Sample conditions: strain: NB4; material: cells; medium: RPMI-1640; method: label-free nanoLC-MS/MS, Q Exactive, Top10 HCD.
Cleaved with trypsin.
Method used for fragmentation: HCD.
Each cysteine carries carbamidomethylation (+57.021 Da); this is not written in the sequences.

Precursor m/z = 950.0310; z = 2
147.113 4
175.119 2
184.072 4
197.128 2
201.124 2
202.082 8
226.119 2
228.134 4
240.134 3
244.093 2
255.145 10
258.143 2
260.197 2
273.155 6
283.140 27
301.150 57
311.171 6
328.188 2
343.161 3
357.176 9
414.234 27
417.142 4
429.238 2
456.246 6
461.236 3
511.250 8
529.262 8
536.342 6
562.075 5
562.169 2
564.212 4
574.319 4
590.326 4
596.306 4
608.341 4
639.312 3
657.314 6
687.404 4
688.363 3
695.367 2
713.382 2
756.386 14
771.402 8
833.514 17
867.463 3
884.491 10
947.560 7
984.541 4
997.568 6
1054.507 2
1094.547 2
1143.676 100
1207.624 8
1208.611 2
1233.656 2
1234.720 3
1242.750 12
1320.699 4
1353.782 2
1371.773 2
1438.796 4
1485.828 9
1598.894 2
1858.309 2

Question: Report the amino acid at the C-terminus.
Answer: K = lysine.

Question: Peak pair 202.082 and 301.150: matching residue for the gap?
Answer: The match is valine (V): gap 99.068, residue mass 99.068.

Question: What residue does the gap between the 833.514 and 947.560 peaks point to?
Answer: With a residue mass of 114.043, asparagine (N) matches the gap of 114.046.

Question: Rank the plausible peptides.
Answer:
  (carb)-GTVLDQVPVNPSLYLIK, 99%

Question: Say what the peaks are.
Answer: 147.113 (y1); 184.072 (b2-H2O); 197.128 (int VP); 201.124 (int TV); 202.082 (b2); 228.134 (int QV); 244.093 (int DQ); 260.197 (y2); 273.155 (a3); 283.140 (b3-H2O); 301.150 (b3); 311.171 (int PVN); 328.188 (int VLD); 343.161 (int DQV); 357.176 (int LDQ); 414.234 (b4); 456.246 (int VLDQ); 461.236 (int PSLY); 511.250 (b5-H2O); 529.262 (b5); 536.342 (y4); 574.319 (int PSLYL); 608.341 (int PVNPSL); 639.312 (b6-H2O); 657.314 (b6); 687.404 (int PSLYLI); 756.386 (b7); 833.514 (y7); 947.560 (y8); 1143.676 (y10); 1242.750 (y11); 1353.782 (y12-NH3); 1485.828 (y13); 1598.894 (y14)

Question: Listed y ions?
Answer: y1, y2, y4, y7, y8, y10, y11, y13 and y14.